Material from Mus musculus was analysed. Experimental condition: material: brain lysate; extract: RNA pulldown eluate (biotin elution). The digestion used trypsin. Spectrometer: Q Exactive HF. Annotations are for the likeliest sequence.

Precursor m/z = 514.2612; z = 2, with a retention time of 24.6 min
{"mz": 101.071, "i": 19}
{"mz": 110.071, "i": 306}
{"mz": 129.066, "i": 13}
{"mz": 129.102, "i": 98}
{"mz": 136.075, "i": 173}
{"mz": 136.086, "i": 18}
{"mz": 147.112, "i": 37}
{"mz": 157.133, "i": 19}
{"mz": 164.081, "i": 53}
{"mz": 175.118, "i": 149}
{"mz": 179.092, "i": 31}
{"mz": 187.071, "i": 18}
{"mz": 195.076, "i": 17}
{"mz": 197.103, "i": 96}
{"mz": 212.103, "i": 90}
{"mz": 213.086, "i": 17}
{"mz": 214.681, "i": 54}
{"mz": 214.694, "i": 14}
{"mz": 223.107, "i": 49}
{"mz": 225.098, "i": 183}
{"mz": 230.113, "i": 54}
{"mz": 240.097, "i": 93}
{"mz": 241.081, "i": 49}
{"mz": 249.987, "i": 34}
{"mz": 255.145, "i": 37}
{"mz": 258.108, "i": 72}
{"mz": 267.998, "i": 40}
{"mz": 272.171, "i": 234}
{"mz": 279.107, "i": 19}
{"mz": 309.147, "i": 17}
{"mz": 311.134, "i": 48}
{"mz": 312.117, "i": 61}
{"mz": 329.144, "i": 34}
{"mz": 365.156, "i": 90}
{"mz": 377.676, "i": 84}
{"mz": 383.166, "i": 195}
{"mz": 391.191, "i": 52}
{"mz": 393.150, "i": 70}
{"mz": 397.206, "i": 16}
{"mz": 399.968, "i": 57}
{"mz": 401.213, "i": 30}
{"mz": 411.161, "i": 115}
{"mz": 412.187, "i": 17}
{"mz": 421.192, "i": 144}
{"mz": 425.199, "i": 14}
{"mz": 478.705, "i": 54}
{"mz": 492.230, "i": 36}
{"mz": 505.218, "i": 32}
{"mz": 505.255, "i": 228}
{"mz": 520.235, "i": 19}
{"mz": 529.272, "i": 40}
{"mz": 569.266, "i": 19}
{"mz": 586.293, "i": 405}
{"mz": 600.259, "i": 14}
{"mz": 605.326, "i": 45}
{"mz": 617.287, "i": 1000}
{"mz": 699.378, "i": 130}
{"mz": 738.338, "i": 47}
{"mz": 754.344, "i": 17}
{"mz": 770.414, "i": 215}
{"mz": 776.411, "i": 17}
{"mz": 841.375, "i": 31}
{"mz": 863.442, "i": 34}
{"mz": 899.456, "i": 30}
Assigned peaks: y1 (175.118) | y2 (272.171) | y3 (401.213) | y4 (529.272) | y5 (586.293) | y6 (699.378) | y7 (770.414) | y8 (899.456) | b2 (258.108) | b3 (329.144) | y2-NH3 (255.145) | y5-NH3 (569.266) | b2-H2O (240.097) | b2-NH3 (241.081) | b3-H2O (311.134) | b3-NH3 (312.117) | b4-NH3 (425.199) | b7-H2O (738.338) | a1 (101.071) | a2 (230.113) | precursor-H2O++ (505.255)
Interpretation: QEALGQEPR (99%)
Calculated monoisotopic mass: 1026.5094 Da; Error: -1.5 ppm; Share of listed intensity explained: 36%; Backbone bonds with an ion: 8 of 8; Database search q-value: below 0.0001; Species: Mus musculus; Residues whose order the peaks leave open: none